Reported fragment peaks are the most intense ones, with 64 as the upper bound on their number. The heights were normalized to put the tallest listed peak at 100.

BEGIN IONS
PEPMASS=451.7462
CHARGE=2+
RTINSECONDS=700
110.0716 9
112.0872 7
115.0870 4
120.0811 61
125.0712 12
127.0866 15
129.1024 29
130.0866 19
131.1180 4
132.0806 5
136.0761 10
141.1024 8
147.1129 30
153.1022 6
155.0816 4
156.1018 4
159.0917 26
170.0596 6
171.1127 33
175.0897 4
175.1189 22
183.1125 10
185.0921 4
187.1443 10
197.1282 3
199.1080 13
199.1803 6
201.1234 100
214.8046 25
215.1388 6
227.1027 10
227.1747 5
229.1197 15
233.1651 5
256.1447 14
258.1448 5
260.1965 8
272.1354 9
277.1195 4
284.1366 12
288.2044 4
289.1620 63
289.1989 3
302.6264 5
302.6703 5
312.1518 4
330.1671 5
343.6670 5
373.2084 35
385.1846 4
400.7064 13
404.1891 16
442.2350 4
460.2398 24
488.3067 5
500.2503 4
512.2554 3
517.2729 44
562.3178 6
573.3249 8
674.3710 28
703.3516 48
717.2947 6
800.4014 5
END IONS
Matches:
- DLTLSPEK (confidence 0.99)
Modified residues: none
Calculated monoisotopic mass: 901.4757 Da
Error: +2.4 ppm
Backbone bonds with an ion: 5 of 7
Protein match: glycine--tRNA ligase (LOC100824721, A0A0Q3FLU4)
Position in protein: 234-241
Organism: Brachypodium distachyon
Stretches of unproven order: D1-L2, P6-E7
Ion assignments:
147.11	y1
373.21	y3
460.24	y4
573.32	y5
674.37	y6
229.12	b2
330.17	b3
129.10	y1-H2O
130.09	y1-NH3
258.14	y2-H2O
312.15	b3-H2O
201.12	a2

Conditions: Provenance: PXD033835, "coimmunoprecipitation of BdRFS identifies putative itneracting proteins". organism=Brachypodium distachyon. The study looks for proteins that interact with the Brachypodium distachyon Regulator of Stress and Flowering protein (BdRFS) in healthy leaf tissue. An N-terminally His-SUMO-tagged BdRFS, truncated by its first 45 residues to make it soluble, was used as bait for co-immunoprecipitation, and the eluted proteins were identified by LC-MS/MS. Recorded for this sample: material: leaf; health: healthy; extract: co-immunoprecipitation eluate, in-gel trypsin digest. For digestion, trypsin was used. Note that the data were acquired on Q Exactive HF with HCD fragmentation.